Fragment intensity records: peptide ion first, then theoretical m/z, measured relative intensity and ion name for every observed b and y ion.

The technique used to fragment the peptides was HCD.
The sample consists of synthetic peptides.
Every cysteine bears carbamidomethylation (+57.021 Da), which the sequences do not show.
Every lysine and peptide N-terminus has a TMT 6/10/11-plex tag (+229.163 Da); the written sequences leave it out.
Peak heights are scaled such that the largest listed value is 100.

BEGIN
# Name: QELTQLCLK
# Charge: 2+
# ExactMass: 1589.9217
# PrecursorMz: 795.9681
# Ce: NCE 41
peak;ProductMz;relative abundance;label
1;1104.665;7;y7+
2;1102.576;10;b7+
3;991.581;9;y6+
4;942.546;15;b6+
5;890.533;8;y5+
6;829.462;42;b5+
7;762.474;16;y4+
8;701.403;33;b4+
9;649.390;28;y3+
10;600.355;40;b3+
11;489.360;25;y2+
12;487.271;100;b2+
13;376.276;63;y1+
14;358.229;58;b1+
END

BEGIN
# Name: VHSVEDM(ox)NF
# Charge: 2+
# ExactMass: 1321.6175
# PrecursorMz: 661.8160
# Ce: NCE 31
peak;ProductMz;relative abundance;label
1;1043.503;19;b7+
2;896.468;55;b6+
3;781.441;48;b5+
4;652.398;46;b4+
5;579.277;21;b8++
6;553.330;35;b3+
7;522.255;63;b7++
8;466.298;29;b2+
9;448.737;100;b6++
10;427.165;4;y3+
11;391.224;17;b5++
12;329.239;13;b1+
13;326.703;7;b4++
14;280.129;12;y2+
15;166.086;6;y1+
END

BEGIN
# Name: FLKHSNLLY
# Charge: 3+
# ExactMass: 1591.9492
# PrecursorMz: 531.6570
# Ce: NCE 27
peak;ProductMz;relative abundance;label
1;706.445;28;b8++
2;649.903;100;b7++
3;593.361;69;b6++
4;536.339;16;b5++
5;492.823;25;b4++
6;295.165;16;y2+
7;182.081;16;y1+
END

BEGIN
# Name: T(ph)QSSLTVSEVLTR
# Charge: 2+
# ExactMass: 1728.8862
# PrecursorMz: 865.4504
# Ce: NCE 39
peak;ProductMz;relative abundance;label
1;1319.717;47;y12+
2;1191.658;41;y11+
3;1104.626;28;y10+
4;1017.594;26;y9+
5;904.510;42;y8+
6;803.462;41;y7+
7;704.394;29;y6+
8;617.362;12;y5+
9;488.319;62;y4+
10;411.184;31;b1+
11;389.251;18;y3+
12;276.167;20;y2+
13;175.119;100;y1+
END

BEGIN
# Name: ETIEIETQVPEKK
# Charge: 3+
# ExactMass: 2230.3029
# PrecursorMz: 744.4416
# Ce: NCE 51
peak;ProductMz;relative abundance;label
1;1045.562;1;b7+
2;959.629;5;y4+
3;944.514;8;b6+
4;862.576;2;y3+
5;815.471;14;b5+
6;733.534;4;y2+
7;702.387;100;b4+
8;573.345;47;b3+
9;480.318;2;y4++
10;460.260;87;b2+
11;376.276;19;y1+
12;359.213;68;b1+
END

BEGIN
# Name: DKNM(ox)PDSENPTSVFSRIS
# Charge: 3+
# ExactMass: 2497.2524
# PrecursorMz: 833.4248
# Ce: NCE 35
peak;ProductMz;relative abundance;label
1;1535.734;21;y14+
2;1438.681;3;y13+
3;1323.654;44;y12+
4;1236.622;13;y11+
5;1140.570;26;b16++
6;1107.579;38;y10+
7;1077.539;5;y17++
8;1062.520;3;b15++
9;993.536;100;y9+
10;963.533;5;b4+
11;896.484;31;y8+
12;852.419;8;b11++
13;816.498;23;b3+
14;801.895;5;b10++
15;795.436;51;y7+
16;753.369;56;b9++
17;708.404;26;y6+
18;702.455;5;b2+
19;696.347;23;b8++
20;631.826;13;b7++
21;609.336;49;y5+
22;588.310;72;b6++
23;497.272;13;y9++
24;482.270;49;b4++
25;462.267;23;y4+
26;408.753;82;b3++
27;375.235;10;y3+
28;351.731;13;b2++
29;345.197;77;b1+
30;219.134;5;y2+
END

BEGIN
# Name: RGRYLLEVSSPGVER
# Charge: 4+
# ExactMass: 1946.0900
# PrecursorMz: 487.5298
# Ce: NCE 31
peak;ProductMz;relative abundance;label
1;830.437;1;y8+
2;772.941;2;b12++
3;731.368;12;y7+
4;695.904;23;b10++
5;652.388;26;b9++
6;644.336;13;y6+
7;608.872;22;b8++
8;559.338;75;b7++
9;557.304;93;y5+
10;515.630;1;b12+++
11;494.816;5;b6++
12;464.272;9;b10+++
13;460.251;66;y4+
14;438.274;1;b5++
15;435.261;26;b9+++
16;406.250;18;b8+++
17;403.230;11;y3+
18;373.228;49;b7+++
19;330.213;3;b6+++
20;322.672;7;y6++
21;304.162;7;y2+
22;279.156;100;y5++
23;175.119;10;y1+
END

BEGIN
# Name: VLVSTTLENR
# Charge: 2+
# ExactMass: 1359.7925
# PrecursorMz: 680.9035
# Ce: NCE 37
peak;ProductMz;relative abundance;label
1;1186.688;10;b9+
2;1072.645;13;b8+
3;1032.568;50;y9+
4;943.603;8;b7+
5;919.484;28;y8+
6;830.518;27;b6+
7;820.416;31;y7+
8;733.384;9;y6+
9;729.471;16;b5+
10;632.336;7;y5+
11;628.423;23;b4+
12;541.391;46;b3+
13;531.289;7;y4+
14;442.323;75;b2+
15;418.204;6;y3+
16;367.196;1;y6++
17;329.239;100;b1+
18;289.162;94;y2+
19;175.119;55;y1+
END

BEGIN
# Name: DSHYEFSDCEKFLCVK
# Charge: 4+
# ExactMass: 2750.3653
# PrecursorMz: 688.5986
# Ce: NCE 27
peak;ProductMz;relative abundance;label
1;1092.049;4;y13++
2;1059.006;3;b13++
3;1010.518;18;y12++
4;1002.464;3;b12++
5;945.997;37;y11++
6;928.930;2;b11++
7;895.527;4;y5+
8;872.462;42;y10++
9;861.394;4;b5+
10;828.946;25;y9++
11;803.066;3;y15+++
12;771.433;22;y8++
13;759.683;7;b14+++
14;748.459;15;y4+
15;728.369;5;y13+++
16;706.340;29;b13+++
17;691.418;15;y7++
18;685.780;6;b9++
19;668.645;51;b12+++
20;635.375;52;y3+
21;631.000;4;y11+++
22;626.896;15;y6++
23;619.622;44;b11+++
24;605.764;25;b8++
25;569.288;40;b3+
26;548.251;14;b7++
27;504.735;37;b6++
28;475.344;22;y2+
29;431.201;100;b5++
30;376.276;28;y1+
31;374.733;4;y4++
32;366.679;30;b4++
33;345.197;8;b1+
34;318.191;6;y3++
35;285.148;23;b3++
END